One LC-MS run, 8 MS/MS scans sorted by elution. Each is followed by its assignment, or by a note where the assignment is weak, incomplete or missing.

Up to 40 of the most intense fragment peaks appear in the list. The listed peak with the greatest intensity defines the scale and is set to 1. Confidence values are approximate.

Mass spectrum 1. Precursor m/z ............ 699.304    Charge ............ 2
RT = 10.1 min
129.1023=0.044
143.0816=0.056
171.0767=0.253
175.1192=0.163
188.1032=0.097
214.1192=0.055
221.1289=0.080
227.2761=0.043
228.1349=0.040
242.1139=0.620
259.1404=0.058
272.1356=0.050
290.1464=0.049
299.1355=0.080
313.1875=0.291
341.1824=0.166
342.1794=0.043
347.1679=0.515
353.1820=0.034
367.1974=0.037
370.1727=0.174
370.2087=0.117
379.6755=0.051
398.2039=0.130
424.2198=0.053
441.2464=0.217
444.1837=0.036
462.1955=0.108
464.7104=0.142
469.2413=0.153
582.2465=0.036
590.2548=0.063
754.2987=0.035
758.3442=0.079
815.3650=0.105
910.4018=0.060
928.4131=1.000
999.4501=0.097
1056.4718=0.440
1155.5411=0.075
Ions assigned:
ion	m/z
a2	221.1289
ID: TFTTQETM(ox)TNAH, probability 50%; alternatively something else, probability 50%

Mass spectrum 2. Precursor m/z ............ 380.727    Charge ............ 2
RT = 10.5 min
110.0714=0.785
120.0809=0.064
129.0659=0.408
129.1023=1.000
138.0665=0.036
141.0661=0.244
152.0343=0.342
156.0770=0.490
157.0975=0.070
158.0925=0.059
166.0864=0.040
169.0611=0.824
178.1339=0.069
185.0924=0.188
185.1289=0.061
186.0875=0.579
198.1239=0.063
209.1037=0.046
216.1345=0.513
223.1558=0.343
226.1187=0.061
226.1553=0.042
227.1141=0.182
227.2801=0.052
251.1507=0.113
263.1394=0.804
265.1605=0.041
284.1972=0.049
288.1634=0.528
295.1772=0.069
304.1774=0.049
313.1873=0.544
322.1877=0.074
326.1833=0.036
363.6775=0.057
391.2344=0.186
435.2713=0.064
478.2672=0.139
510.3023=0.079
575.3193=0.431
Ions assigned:
ion	m/z
y1 +H	156.0770
y2 +A	227.1141
y3 +V	326.1833
y5 +AL	510.3023
b2 +HI	251.1507
b3 +A	322.1877
b4 +L	435.2713
y1-H2O	138.0665
y2-H2O	209.1037
b3-H2O	304.1774
a2	223.1558
int(ALV)	284.1972
H immonium	110.0714
ID: HIALVAH, probability 65%; alternatively something else, probability 35%

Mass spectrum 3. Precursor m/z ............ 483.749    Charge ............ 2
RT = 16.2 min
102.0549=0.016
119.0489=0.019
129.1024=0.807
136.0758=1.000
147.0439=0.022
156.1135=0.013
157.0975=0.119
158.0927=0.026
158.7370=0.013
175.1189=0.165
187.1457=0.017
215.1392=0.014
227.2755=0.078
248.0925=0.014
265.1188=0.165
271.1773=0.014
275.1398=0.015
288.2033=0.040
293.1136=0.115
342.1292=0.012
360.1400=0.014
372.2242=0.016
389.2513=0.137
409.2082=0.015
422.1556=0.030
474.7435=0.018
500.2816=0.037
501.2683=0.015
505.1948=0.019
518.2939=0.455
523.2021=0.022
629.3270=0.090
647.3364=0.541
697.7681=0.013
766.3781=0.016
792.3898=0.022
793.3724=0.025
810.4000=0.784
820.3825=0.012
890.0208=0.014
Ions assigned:
ion	m/z
y1 +R	175.1189
y2 +I	288.2033
y3 +T	389.2513
y4 +E	518.2939
y5 +E	647.3364
y6 +Y	810.4000
b2 +GV	157.0975
y1-NH3	158.0927
y2-NH3	271.1773
y3-NH3	372.2242
y4-H2O	500.2816
y4-NH3	501.2683
y5-H2O	629.3270
y6-NH3	793.3724
a2	129.1024
parent-H2O++	474.7435
int(TI-CO)	187.1457
int(TI)	215.1392
int(YE-CO)	265.1188
int(YE)	293.1136
int(EET-H2O)	342.1292
int(EET)	360.1400
int(YEE)	422.1556
int(YEET)	523.2021
E immonium	102.0549
Y immonium	136.0758
ID: GVYEETIR, probability 99%
Calculated monoisotopic mass: 965.4818 Da

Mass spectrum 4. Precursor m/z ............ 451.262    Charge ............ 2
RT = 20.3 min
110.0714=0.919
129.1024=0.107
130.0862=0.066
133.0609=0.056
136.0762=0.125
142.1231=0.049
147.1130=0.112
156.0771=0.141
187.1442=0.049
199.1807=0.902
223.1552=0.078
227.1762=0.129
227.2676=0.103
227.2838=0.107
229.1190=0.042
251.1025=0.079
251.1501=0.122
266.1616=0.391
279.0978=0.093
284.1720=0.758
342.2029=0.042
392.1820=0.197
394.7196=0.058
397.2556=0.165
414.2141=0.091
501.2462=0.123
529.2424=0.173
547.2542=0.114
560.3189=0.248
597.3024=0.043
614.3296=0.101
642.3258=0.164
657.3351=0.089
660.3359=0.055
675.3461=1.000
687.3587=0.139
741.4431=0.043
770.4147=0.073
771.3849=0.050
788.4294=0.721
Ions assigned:
ion	m/z
y1 +K	147.1130
y2 +H	284.1720
y3 +L	397.2556
y4 +Y	560.3189
y5 +D	675.3461
y6 +L	788.4294
y6++	394.7196
b2 +IL	227.1762
b3 +D	342.2029
y1-H2O	129.1024
y1-NH3	130.0862
y2-H2O	266.1616
y5-H2O	657.3351
y6-H2O	770.4147
a2	199.1807
int(LH-CO)	223.1552
int(LD)	229.1190
int(DY-CO)	251.1025
int(LH)	251.1501
int(DY)	279.0978
int(LDY)	392.1820
int(YLH)	414.2141
int(DYLH)	529.2424
H immonium	110.0714
Y immonium	136.0762
ID: ILDYLHK, probability 99%
Calculated monoisotopic mass: 900.5069 Da

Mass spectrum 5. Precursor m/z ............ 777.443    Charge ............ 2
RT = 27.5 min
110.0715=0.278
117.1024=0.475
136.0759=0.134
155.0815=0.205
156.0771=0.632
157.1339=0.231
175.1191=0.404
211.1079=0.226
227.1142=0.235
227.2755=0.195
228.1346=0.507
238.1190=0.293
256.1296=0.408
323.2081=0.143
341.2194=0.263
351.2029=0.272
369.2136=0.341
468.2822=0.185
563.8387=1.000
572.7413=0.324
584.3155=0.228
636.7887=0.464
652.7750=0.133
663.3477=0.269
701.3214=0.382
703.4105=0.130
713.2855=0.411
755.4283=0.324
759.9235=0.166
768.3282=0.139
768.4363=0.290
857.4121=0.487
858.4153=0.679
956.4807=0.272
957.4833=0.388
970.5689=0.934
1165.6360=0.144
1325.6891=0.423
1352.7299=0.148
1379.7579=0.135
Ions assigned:
ion	m/z
y1 +R	175.1191
y6	703.4105
y9 +PGI	970.5689
y10++ +R	563.8387
b6	584.3155
b12	1165.6360
b14 +IT	1379.7579
y13-NH3	1352.7299
a2	157.1339
parent-H2O++	768.4363
ID: ALGADRPGIVNTITR, probability 90%
Calculated monoisotopic mass: 1552.8685 Da

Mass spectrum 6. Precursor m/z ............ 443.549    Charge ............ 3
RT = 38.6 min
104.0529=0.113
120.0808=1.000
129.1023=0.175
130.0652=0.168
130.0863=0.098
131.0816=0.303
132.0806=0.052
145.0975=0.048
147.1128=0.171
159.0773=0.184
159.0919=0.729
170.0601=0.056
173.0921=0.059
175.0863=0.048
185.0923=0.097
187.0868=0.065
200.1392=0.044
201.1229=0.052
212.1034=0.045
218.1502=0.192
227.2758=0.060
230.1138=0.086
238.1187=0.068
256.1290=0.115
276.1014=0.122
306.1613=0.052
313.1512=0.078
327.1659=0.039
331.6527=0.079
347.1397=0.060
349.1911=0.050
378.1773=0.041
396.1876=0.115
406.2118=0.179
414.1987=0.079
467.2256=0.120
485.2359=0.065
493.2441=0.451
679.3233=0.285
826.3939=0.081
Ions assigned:
ion	m/z
y1 +K	147.1128
y2 +A	218.1502
y3 +M	349.1911
y4 +G	406.2118
y5 +S	493.2441
y6 +W	679.3233
y7 +F	826.3939
b2 +SA	159.0773
b3 +A	230.1138
y1-H2O	129.1023
y1-NH3	130.0863
y2-H2O	200.1392
y2-NH3	201.1229
y5-H2O++	238.1187
y6-NH3++	331.6527
b3-H2O	212.1034
b4-H2O	313.1512
b5-H2O	414.1987
b6-H2O	485.2359
a2	131.0816
int(AT-CO)	145.0975
int(AT)	173.0921
int(SGM)	276.1014
int(SGMA)	347.1397
M immonium	104.0529
F immonium	120.0808
W immonium	159.0919
ID: SAATTAFWSGMAK, probability 99%
Calculated monoisotopic mass: 1327.6231 Da

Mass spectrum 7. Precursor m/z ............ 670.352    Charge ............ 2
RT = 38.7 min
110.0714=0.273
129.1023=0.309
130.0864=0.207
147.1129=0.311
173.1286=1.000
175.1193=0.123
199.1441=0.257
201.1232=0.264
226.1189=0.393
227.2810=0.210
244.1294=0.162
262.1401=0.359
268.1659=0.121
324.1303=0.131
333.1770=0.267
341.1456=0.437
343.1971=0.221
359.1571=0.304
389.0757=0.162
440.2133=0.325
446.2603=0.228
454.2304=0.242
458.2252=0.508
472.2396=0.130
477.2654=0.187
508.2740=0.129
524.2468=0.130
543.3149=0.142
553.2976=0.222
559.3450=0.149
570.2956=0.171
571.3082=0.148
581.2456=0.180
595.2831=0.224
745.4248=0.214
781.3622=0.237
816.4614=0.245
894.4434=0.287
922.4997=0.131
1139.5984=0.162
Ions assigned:
ion	m/z
y1 +K	147.1129
y2 +D	262.1401
y3 +A	333.1770
y4 +L	446.2603
y5 +I	559.3450
y6 +W	745.4248
y7 +A	816.4614
y8++ +H	477.2654
y10++ +AD	570.2956
b2 +SI	201.1232
b5 +ADH	524.2468
b6 +A	595.2831
b7 +W	781.3622
b8 +I	894.4434
y1-H2O	129.1023
y1-NH3	130.0864
y2-H2O	244.1294
a2	173.1286
int(ADH)	324.1303
H immonium	110.0714
ID: SIADHAWILADK, probability 90%
Calculated monoisotopic mass: 1338.6932 Da

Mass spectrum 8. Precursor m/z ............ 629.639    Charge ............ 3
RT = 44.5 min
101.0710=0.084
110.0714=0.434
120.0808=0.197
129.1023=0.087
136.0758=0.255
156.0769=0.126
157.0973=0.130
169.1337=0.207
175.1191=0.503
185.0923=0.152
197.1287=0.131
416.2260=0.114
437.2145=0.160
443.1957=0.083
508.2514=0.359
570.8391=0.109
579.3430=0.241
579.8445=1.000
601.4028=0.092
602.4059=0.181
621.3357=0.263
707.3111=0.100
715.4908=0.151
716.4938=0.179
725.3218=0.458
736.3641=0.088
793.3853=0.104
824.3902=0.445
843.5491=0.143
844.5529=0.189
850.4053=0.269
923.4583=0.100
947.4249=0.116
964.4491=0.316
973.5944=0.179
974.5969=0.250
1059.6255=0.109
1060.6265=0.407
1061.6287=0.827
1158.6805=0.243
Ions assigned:
ion	m/z
y1 +R	175.1191
y3 +FD	437.2145
y4 +A	508.2514
y5 +L	621.3357
y6 +D	736.3641
y7 +G	793.3853
y8 +G	850.4053
y9 +N	964.4491
b7	725.3218
b8 +V	824.3902
b9 +V	923.4583
y9-NH3	947.4249
b7-H2O	707.3111
H immonium	110.0714
F immonium	120.0808
ID: (carb)-GITHGSEVVNGGDLAFDR, probability 80%; alternatively something else, probability 20%

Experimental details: The protease used was trypsin. Fragmented by HCD.